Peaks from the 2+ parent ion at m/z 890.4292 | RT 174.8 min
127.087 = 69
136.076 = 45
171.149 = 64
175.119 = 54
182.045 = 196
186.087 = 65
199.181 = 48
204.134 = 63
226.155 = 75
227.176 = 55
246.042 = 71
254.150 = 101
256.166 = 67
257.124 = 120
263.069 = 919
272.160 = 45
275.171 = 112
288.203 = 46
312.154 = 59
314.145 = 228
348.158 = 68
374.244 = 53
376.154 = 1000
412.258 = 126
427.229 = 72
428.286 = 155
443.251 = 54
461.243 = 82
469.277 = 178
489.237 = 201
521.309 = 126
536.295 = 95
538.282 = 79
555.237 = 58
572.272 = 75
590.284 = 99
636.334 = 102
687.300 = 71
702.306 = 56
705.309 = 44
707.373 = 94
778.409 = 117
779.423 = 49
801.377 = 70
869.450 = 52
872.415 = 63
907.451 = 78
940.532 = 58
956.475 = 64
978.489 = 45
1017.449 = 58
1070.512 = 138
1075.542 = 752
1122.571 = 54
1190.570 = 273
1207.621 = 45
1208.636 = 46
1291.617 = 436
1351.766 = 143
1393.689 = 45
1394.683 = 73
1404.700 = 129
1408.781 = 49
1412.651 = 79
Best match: no confident match
Precursor neutral mass: 1778.844 Da

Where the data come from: Sample details: organism: Synechococcus; treatment: cyanophage infection. Protease used: trypsin. Instrument: Q Exactive (fragmentation by HCD).